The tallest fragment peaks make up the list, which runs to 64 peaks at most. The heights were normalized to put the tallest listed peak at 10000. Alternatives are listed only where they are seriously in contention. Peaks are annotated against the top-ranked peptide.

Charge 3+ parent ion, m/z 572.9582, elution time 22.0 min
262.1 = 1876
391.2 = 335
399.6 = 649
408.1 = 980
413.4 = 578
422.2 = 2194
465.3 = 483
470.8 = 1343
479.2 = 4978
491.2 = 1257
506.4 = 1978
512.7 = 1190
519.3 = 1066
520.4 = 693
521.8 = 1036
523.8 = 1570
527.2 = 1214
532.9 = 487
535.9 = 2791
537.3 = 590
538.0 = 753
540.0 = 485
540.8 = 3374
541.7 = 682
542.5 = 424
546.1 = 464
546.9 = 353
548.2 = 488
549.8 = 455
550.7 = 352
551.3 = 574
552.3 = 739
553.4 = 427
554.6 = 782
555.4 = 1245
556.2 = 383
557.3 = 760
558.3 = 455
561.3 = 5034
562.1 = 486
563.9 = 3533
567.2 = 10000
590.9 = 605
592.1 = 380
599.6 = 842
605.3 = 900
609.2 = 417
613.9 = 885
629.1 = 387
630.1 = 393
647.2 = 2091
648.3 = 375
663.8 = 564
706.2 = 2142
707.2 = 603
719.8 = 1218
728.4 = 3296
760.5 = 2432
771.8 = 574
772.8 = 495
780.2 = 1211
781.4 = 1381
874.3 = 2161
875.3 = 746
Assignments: 262.1 = y2, 391.2 = y3, 519.3 = y4, 647.2 = y5, 760.5 = y6, 874.3 = y7, 506.4 = y8^2, 613.9 = y10^2, 491.2 = b2, 706.2 = b4, 422.2 = b5^2, 479.2 = b6^2, 535.9 = b7^2, 599.6 = b8^2, 663.8 = b9^2, 728.4 = b10^2, 567.2 = precursor-H2O^3, 648.3 = y5 isotope, 707.2 = b4 isotope, 875.3 = y7 isotope
ID: (+304.21)-GETNHNIQQESR, 0.99
Modifications: a TMTpro tag on the N-terminus
Molecular formula: C63[13C]7H114N22[15N]2O26
Calculated monoisotopic mass: 1715.8512 Da
Precursor mass error: +0.9 ppm
Share of listed intensity explained: 51%
Bonds covered: 8 of 11
Protein: Xin actin-binding repeat-containing protein 2 (XIRP2, A4UGR9)
Location: 3183-3194
Measured neutral mass: 1715.853 Da

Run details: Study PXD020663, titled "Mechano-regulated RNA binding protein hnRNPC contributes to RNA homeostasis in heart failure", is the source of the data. The sample was prepared from Homo sapiens. Proteins were proteolysed with trypsin. Instrument: Orbitrap Fusion Lumos (fragmentation by CID). Fragment masses are of low resolution, good to about 0.5 m/z.